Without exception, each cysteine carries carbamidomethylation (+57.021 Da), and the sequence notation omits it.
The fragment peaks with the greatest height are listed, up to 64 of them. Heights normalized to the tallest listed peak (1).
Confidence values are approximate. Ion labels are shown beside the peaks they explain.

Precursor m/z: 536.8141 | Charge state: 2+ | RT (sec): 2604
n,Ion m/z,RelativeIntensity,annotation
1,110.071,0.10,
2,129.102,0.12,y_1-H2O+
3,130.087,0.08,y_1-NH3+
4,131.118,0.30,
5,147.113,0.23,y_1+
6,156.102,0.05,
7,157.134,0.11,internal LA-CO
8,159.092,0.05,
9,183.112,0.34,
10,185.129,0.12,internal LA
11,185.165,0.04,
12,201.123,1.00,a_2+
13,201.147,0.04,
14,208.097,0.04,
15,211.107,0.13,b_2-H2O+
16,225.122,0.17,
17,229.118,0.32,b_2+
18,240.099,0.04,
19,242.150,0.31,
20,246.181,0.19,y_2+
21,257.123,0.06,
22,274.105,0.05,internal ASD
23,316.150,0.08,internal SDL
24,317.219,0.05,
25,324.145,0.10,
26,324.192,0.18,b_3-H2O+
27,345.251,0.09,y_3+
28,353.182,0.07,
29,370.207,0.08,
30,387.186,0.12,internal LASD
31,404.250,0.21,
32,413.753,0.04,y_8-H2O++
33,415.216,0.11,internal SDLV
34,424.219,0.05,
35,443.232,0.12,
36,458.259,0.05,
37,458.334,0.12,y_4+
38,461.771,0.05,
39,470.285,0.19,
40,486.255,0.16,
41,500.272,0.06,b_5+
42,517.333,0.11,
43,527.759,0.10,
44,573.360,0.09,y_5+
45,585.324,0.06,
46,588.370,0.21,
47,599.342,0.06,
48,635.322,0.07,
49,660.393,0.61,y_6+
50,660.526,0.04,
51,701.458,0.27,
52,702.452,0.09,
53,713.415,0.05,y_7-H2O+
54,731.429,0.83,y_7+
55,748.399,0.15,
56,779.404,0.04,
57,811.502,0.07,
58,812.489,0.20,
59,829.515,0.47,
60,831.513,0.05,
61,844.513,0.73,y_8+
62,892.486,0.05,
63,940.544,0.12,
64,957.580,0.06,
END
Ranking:
#1 EVLASDLVVK (confidence 99%)
Mods: none
Elemental formula: C48H85N11O16
Monoisotopic mass: 1071.6176 Da
Explained intensity: 53%
Bonds covered: 8 of 9
Probably co-isolated: IQQLAISGLK [z=2] - b_2+ 242.150, y_3+ 317.219, b_3+ 370.207, y_4+ 404.250, y_5+ 517.333, y_6+ 588.370, y_7+ 701.458, y_8+ 829.515

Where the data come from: The study covers Homo sapiens and Mus musculus. The study asks what sacsin, the protein lost in the neurodegenerative ataxia ARSACS, does in neurons. Endogenous sacsin was immunoprecipitated from SH-SY5Y cells differentiated into neurons, with SACS knockout cells as the negative control, to find its interactors. Label-free proteomics compared cerebella of 5-month-old Sacs knockout and wild-type mice (3 each, each injected twice). Recorded for this sample: strain: C57BL/6; material: cerebellum; genotype: Sacs knockout; extract: whole tissue lysate (8 M urea); method: Orbitrap Exploris 480. Protease used: trypsin. The fragmentation method was HCD.